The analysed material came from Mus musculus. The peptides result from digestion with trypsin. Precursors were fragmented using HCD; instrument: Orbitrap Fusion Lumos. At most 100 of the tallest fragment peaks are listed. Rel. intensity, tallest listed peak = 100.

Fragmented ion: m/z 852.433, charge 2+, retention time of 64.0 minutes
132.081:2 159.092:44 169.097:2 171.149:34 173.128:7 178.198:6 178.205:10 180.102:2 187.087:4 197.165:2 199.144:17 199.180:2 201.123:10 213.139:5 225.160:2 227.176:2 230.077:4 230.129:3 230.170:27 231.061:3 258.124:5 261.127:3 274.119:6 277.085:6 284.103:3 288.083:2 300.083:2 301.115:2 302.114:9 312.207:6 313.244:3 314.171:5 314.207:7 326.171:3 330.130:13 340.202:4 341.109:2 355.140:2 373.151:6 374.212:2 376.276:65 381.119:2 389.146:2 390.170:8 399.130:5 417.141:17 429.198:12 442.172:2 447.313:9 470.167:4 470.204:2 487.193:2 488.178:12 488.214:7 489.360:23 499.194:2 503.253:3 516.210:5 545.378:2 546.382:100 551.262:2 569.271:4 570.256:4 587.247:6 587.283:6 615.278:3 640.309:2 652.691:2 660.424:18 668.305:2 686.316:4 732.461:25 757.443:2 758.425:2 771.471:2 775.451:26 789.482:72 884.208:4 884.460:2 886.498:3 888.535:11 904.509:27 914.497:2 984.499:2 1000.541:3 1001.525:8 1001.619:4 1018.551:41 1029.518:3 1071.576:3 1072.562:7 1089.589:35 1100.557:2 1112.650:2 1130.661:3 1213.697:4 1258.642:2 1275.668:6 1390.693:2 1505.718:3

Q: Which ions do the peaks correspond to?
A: y1+ +K[TMT6plex] (376.276) | y2+ +L (489.360) | y3+ +G (546.382) | y4+ +W (732.461) | y5+ +G (789.482) | y6+ +D (904.509) | y7+ +N (1018.551) | y8+ +A (1089.589) | y9+ +W (1275.668) | y10+ +D (1390.693) | y11+ +D (1505.718) | b2+ +VV (199.144) | b3+ +D (314.171) | b4+ +D (429.198) | b5+ +W (615.278) | b6+ +A (686.316) | y6-H2O+ (886.498) | y7-H2O+ (1000.541) | y7-NH3+ (1001.525) | y8-H2O+ (1071.576) | y8-NH3+ (1072.562) | y9-NH3+ (1258.642) | b6-H2O+ (668.305) | a2+ (171.149) | a5+ (587.283) | int. ND (230.077) | int. WA-CO (230.129) | int. DD (231.061) | int. WA (258.124) | int. DW-CO (274.119) | int. AND (301.115) | int. DW (302.114) | int. VDD (330.130) | int. DWA (373.151) | int. DDW (417.141) | int. DWAN (487.193) | int. DDWA (488.178) | int. VDDW (516.210) | imm W (159.092) | intact tag (230.170)

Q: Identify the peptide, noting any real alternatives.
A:
1. VVDDWANDGWGLK[TMT6plex] [0.99]

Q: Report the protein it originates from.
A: Calnexin (Canx, P35564), residues 447 to 459.

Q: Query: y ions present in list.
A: y1, y2, y3, y4, y5, y6, y7, y8, y9, y10 and y11.

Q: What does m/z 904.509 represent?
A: You are looking at y6+ at m/z 904.509, which corresponds to the last 6 residues (DGWGLK), charge 1+.

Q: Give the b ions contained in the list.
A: b2, b3, b4, b5 and b6.